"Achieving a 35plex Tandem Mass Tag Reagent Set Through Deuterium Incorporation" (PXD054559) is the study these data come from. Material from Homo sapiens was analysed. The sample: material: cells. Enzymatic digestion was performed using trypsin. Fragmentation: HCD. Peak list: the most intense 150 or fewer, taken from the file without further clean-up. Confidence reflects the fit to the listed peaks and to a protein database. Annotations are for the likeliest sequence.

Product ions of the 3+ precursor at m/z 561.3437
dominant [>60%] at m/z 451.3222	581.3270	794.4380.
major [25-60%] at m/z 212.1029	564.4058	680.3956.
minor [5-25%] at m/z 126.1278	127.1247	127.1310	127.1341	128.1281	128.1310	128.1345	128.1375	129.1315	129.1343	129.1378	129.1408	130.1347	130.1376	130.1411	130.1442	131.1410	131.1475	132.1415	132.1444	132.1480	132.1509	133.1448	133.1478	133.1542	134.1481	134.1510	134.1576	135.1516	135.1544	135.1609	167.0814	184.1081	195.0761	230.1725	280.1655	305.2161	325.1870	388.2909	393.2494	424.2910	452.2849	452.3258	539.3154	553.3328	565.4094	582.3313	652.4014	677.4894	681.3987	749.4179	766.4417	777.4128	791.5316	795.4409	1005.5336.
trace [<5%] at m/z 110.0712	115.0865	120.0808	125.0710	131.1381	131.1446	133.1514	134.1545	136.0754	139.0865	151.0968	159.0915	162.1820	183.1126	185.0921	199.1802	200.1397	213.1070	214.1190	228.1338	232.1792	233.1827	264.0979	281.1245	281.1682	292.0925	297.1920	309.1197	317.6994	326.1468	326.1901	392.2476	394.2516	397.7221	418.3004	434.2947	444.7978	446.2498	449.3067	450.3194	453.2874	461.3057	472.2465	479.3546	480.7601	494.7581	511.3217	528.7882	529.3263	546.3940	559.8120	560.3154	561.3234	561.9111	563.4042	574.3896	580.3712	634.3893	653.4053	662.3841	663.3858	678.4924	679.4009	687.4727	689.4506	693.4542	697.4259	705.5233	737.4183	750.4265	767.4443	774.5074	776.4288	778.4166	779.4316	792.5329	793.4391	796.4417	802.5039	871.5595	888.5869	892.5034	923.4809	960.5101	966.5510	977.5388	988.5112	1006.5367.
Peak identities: [(451.3222, "y1 +K[TMTpro]"), (564.4058, "y2 +I"), (677.4894, "y3 +L"), (791.5316, "y4 +N"), (888.5869, "y5 +P"), (444.7978, "y5^2"), (452.2849, "b1 +[TMTpro]-F"), (581.3270, "b2 +E"), (680.3956, "b3 +V"), (794.4380, "b4 +N"), (1005.5336, "b6 +PN"), (434.2947, "y1-NH3"), (546.3940, "y2-H2O"), (774.5074, "y4-NH3"), (871.5595, "y5-NH3"), (662.3841, "b3-H2O"), (776.4288, "b4-H2O"), (777.4128, "b4-NH3"), (988.5112, "b6-NH3"), (424.2910, "a1"), (553.3328, "a2"), (652.4014, "a3"), (766.4417, "a4"), (977.5388, "a6"), (184.1081, "int NP-CO"), (200.1397, "int NL-CO"), (212.1029, "int NP"), (214.1190, "int VN"), (228.1338, "int NL"), (325.1870, "int PNL"), (326.1468, "int NPN"), (120.0808, "imm F"), (305.2161, "tag ion"), (126.1278, "reporter ion"), (127.1247, "reporter ion"), (127.1310, "reporter ion"), (127.1341, "reporter ion"), (128.1281, "reporter ion"), (128.1310, "reporter ion"), (128.1345, "reporter ion"), (128.1375, "reporter ion"), (129.1315, "reporter ion"), (129.1343, "reporter ion"), (129.1378, "reporter ion"), (129.1408, "reporter ion"), (130.1347, "reporter ion"), (130.1376, "reporter ion"), (130.1411, "reporter ion"), (130.1442, "reporter ion"), (131.1381, "reporter ion"), (131.1410, "reporter ion"), (131.1446, "reporter ion"), (131.1475, "reporter ion"), (132.1415, "reporter ion"), (132.1444, "reporter ion"), (132.1480, "reporter ion"), (132.1509, "reporter ion"), (133.1448, "reporter ion"), (133.1478, "reporter ion"), (133.1514, "reporter ion"), (133.1542, "reporter ion"), (134.1481, "reporter ion"), (134.1510, "reporter ion"), (134.1545, "reporter ion"), (134.1576, "reporter ion"), (135.1516, "reporter ion"), (135.1544, "reporter ion"), (135.1609, "reporter ion"), (213.1070, "int NP isotope"), (326.1901, "int PNL isotope"), (452.3258, "y1 isotope"), (453.2874, "b1 isotope"), (565.4094, "y2 isotope"), (582.3313, "b2 isotope"), (653.4053, "a3 isotope"), (663.3858, "b3-H2O isotope"), (678.4924, "y3 isotope"), (681.3987, "b3 isotope"), (767.4443, "a4 isotope"), (778.4166, "b4-NH3 isotope"), (792.5329, "y4 isotope"), (795.4409, "b4 isotope"), (796.4417, "b4 2nd isotope"), (1006.5367, "b6 isotope")]
Candidates, best first: {"[TMTpro]-FEVNPNLIK[TMTpro]": 0.99}
Modifications: a TMTpro tag on the N-terminus and a TMTpro tag on K9
Calculated monoisotopic mass: 1681.0060 Da
Precursor mass error: +1.9 ppm
Matched intensity: 83%
Bond coverage: 8 of 8
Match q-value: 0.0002
Organism: Homo sapiens